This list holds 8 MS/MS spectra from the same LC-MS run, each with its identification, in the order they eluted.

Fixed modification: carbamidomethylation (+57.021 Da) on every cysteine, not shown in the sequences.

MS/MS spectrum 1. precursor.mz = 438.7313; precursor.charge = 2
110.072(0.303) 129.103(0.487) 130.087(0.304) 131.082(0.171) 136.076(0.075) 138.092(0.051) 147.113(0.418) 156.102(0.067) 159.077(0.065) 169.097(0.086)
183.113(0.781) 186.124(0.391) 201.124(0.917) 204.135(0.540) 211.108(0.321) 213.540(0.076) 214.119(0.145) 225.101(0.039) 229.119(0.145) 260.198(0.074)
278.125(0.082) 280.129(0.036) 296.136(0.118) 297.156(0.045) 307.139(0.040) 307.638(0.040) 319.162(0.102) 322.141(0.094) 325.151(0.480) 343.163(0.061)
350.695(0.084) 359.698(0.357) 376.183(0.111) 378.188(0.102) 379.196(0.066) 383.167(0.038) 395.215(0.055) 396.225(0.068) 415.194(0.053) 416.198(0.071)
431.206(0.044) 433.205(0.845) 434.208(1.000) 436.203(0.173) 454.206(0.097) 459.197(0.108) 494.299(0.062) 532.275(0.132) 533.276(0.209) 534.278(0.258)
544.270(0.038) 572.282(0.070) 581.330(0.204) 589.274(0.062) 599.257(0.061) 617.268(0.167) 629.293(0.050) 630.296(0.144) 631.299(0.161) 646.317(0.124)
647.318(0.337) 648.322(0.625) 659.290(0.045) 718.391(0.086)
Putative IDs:
#1 SAHSAYLK (0.99)
Elemental formula: C39H61N11O12
Precursor mass error: -2.4 ppm
Stretches of unproven order: none
Annotation: y1-H2O at 129.103, y1 at 147.113, y6(2+) at 359.698, y1-NH3 at 130.087, imm H at 110.072, y5 at 581.330, a2 at 131.082, b6 at 617.268, b3 at 296.136, int(HSAY) at 459.197, b5 at 454.206, int(SAY) at 322.141, y6 at 718.391, y6-H2O(2+) at 350.695, b3-H2O at 278.125, imm Y at 136.076, y2 at 260.198, b2 at 159.077, a6 at 589.274, y4 at 494.299, b6-H2O at 599.257, y7(2+) at 395.215, b4 at 383.167
Further peaks fit a co-eluting peptide: EVNVGGDGK/2 at m/z 437.72, with y2 at 204.135, b2 at 229.119, y3 at 319.162, b3 at 343.163, y4 at 376.183, y5 at 433.205, y6 at 532.275, y7 at 646.317

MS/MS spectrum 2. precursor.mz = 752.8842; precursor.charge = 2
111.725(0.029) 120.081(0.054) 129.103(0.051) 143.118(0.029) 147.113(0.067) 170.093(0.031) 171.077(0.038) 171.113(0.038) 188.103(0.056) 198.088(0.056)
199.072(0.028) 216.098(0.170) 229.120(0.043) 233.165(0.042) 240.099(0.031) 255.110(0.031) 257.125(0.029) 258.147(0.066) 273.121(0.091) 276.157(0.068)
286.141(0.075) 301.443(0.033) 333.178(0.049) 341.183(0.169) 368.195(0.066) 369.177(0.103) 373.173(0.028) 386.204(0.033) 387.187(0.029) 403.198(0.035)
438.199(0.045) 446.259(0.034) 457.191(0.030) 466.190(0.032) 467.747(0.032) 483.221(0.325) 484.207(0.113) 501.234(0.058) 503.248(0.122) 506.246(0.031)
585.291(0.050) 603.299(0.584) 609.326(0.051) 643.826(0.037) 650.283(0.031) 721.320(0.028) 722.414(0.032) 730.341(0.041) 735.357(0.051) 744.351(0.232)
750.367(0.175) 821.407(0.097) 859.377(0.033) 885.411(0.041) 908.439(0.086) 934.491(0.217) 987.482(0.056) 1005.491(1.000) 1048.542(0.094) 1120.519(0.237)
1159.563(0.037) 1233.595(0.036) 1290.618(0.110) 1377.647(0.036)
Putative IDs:
#1 LSQQNPDIYLGEK (0.90)
Elemental formula: C66H105N17O23
Precursor mass error: -2.0 ppm
Stretches of unproven order: L1-Q4, P6-D7
Annotation: y8 at 934.491, y9 at 1048.542, y2 at 276.157, y1 at 147.113, y2-H2O at 258.147, y1-H2O at 129.103, y5 at 609.326, y3 at 333.178, y10-NH3 at 1159.563, y11-H2O(2+) at 643.826, y4 at 446.259, y8(2+) at 467.747, y6 at 722.414
Further peaks fit a co-eluting peptide: QSGLDPSAFPTEEK/2 at m/z 753.36, with b2 at 216.098, b3 at 273.121, b4 at 386.204, b5 at 501.234, y4 at 506.246, y5 at 603.299, y6 at 750.367, y7 at 821.407, y8 at 908.439, y9 at 1005.491, y10 at 1120.519, y12 at 1290.618

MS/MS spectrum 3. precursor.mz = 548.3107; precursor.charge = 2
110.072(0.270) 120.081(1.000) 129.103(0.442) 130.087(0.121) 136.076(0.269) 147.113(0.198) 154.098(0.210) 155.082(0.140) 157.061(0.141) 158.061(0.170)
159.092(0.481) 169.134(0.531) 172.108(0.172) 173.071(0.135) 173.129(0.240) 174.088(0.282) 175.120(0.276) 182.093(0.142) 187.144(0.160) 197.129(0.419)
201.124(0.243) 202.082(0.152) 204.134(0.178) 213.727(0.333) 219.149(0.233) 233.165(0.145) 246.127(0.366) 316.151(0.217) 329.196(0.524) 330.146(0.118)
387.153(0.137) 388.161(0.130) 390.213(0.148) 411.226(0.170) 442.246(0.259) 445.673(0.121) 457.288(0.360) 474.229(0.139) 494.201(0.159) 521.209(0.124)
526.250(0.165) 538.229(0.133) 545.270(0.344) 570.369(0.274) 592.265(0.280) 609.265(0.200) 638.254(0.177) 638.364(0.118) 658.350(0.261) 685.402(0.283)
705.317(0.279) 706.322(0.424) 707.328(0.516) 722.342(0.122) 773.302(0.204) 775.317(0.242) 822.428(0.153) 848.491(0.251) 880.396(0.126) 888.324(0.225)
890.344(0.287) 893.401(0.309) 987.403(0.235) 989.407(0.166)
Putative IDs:
#1 (pyro)-QVSLDIKPGR (0.90)
Elemental formula: C48H82N14O15
Precursor mass error: -1.4 ppm
Stretches of unproven order: Q1-L4, P8-G9
Annotation: y3 at 329.196, y4 at 457.288, y6 at 685.402, y1 at 175.120, y5 at 570.369, b4 at 411.226, b5 at 526.250

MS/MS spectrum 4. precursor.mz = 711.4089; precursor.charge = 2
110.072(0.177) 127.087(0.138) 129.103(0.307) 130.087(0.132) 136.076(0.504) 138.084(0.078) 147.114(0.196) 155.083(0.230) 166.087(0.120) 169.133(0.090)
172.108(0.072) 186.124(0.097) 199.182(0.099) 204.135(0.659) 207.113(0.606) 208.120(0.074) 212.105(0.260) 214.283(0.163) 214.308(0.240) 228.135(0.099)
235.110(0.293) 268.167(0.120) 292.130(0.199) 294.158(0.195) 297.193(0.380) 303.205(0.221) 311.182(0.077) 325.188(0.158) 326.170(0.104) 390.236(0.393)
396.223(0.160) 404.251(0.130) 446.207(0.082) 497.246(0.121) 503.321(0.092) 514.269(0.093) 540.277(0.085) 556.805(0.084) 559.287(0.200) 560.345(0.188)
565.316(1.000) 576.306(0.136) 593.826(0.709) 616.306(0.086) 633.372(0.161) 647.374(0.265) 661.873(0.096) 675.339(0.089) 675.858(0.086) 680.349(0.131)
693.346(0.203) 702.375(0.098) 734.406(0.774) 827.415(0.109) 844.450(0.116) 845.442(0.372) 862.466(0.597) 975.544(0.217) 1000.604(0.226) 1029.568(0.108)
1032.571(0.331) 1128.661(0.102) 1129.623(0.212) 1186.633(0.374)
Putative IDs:
#1 VGHQGDIVLVSGIK (0.85)
Elemental formula: C63H108N18O19
Precursor mass error: -0.4 ppm
Stretches of unproven order: G5-L9, S11-I13
Annotation: a2 at 129.103, y10 at 1000.604, y1 at 147.114, b3 at 294.158, imm H at 110.072, y12(2+) at 633.372, y1-NH3 at 130.087, y4 at 404.251, y11 at 1128.661, y13(2+) at 661.873, y5 at 503.321

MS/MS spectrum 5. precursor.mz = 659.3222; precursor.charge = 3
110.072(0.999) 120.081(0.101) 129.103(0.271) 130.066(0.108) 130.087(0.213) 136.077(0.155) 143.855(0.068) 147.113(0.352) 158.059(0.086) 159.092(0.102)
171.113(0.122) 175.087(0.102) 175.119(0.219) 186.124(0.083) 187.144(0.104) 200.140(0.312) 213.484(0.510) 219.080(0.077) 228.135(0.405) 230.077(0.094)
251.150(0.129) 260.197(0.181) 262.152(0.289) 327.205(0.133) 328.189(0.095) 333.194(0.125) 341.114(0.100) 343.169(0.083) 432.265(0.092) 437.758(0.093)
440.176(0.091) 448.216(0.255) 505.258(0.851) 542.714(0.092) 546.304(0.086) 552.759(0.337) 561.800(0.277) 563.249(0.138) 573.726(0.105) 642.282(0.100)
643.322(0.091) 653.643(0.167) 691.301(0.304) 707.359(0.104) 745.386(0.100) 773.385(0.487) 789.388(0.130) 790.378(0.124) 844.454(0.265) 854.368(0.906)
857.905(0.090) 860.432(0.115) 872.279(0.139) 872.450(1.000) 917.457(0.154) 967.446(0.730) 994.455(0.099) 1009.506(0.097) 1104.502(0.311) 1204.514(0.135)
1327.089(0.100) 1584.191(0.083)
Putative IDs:
#1 RADSETLVHLYQDGESR (0.99)
Elemental formula: C82H130N26O31
Precursor mass error: +2.6 ppm
Stretches of unproven order: R1-D3, S4-L7, G14-E15
Annotation: b8 at 872.450, imm H at 110.072, y7 at 854.368, b9(2+) at 505.258, y8 at 967.446, b7 at 773.385, y9(2+) at 552.759, y9 at 1104.502, y6 at 691.301, y2 at 262.152, b10(2+) at 561.800, a8 at 844.454, y4 at 448.216, y1 at 175.119, prec-NH3(3+) at 653.643, imm Y at 136.077, y5 at 563.249, int(HL) at 251.150, b12(2+) at 707.359, b6-H2O at 642.282, a7 at 745.386, b9 at 1009.506, b11(2+) at 643.322, b15(2+) at 857.905, b3 at 343.169

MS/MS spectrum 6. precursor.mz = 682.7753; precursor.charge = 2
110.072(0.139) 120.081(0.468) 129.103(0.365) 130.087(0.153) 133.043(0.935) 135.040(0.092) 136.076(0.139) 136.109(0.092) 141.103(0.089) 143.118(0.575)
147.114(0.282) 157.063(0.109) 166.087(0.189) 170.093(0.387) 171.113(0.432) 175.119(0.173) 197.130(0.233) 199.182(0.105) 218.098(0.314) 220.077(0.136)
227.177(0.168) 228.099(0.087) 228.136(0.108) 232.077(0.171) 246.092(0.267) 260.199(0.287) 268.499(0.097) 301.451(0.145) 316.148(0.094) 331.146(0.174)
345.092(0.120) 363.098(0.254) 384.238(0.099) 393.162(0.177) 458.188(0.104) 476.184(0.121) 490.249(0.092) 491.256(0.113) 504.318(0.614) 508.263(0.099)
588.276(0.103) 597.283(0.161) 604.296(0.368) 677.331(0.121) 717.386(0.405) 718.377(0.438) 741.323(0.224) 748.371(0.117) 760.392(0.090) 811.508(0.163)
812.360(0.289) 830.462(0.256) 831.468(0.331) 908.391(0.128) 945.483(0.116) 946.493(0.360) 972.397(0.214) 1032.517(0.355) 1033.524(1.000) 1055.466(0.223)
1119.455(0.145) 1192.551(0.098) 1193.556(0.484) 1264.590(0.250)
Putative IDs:
#1 NMFCAGFM(ox)EGGK (0.90)
Elemental formula: C57H85N15O18S3
Precursor mass error: +0.1 ppm
Stretches of unproven order: N1-M2, G6-G11
Annotation: imm C(cam) at 133.043, imm F at 120.081, y1-H2O at 129.103, a2 at 218.098, y8 at 812.360, y1 at 147.114, b2 at 246.092, y7 at 741.323, y10-CH4SO at 1055.466, y9 at 972.397, b3 at 393.162, y1-NH3 at 130.087, y10 at 1119.455, y7-CH4SO at 677.331, y8-CH4SO at 748.371
Further peaks fit a co-eluting peptide: VACSDLLNDDLK/2 at m/z 681.83, with b2 at 171.113, y2 at 260.199, b3 at 331.146, y5 at 604.296, y6 at 717.386, y7 at 830.462, y10 at 1192.551

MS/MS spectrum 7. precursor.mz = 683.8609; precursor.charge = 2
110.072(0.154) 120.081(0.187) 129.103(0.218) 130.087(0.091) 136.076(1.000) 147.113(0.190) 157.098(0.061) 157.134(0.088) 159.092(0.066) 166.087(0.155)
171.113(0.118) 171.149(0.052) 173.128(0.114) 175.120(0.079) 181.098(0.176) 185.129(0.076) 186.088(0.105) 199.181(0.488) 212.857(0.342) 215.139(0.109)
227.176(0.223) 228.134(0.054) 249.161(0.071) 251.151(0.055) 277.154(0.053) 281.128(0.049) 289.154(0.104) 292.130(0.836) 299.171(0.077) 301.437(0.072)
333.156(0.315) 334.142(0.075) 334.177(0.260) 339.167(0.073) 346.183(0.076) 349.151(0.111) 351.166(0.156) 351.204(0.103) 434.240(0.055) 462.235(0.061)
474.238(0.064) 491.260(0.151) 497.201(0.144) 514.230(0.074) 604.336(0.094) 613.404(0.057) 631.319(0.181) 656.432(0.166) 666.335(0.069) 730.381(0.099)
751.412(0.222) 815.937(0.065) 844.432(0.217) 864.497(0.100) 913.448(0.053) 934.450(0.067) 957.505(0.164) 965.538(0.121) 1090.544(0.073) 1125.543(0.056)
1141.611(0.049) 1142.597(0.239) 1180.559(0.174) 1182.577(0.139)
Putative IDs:
#1 LAGCTIFITGASR (0.90)
Elemental formula: C59H99N17O18S
Precursor mass error: -0.2 ppm
Stretches of unproven order: L1-A2, G3-C4, T9-S12
Annotation: y7 at 751.412, imm F at 120.081, y5 at 491.260, y11 at 1182.577, y9 at 965.538, y8 at 864.497, y6 at 604.336, a2 at 157.134, y1 at 175.120, b2 at 185.129, y5-NH3 at 474.238

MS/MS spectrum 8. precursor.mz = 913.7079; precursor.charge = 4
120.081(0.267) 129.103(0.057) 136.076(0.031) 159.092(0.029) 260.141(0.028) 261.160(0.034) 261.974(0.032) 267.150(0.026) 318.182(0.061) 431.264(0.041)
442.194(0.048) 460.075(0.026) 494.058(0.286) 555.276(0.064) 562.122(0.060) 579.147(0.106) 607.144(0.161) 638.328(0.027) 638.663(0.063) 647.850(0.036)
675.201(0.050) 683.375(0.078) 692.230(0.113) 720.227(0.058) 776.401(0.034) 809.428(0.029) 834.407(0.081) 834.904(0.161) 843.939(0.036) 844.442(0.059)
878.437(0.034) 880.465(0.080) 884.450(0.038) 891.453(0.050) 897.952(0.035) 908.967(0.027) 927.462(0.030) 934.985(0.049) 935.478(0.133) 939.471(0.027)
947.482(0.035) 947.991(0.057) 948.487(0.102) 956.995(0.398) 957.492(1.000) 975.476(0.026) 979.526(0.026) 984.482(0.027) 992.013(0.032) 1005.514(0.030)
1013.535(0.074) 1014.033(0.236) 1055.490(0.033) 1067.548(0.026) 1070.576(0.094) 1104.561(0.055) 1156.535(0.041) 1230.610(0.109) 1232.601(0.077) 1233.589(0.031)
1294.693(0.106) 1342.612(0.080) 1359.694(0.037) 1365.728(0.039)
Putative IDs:
#1 TWSQTIDLTADVIGEQVNEWAPFAVGPGHGVQTK (0.90)
Elemental formula: C164H247N43O52
Precursor mass error: +0.5 ppm
Stretches of unproven order: T1-D11, V12-I13, G14-Q16, N18-E19, P22-A24, G26-K34
Annotation: imm F at 120.081, y13 at 1294.693, y18(2+) iso2 at 948.487, y9 at 880.465, y14(2+) at 683.375, b11 at 1232.601, y18(2+) iso1 at 947.991, y1-H2O at 129.103, y21(2+) at 1104.561, y14 at 1365.728, y13(2+) at 647.850, y17(2+) at 897.952, y18(2+) at 947.482, y15(2+) at 776.401, b8-H2O at 927.462, imm W at 159.092, a2 at 260.141, y10 at 979.526

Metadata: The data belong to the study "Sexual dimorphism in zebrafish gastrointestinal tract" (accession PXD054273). Material from Danio rerio was analysed. Recorded for this sample: material: gastrointestinal tract. Cleaved with trypsin. The instrument in this experiment was Q Exactive HF; ions were fragmented by HCD.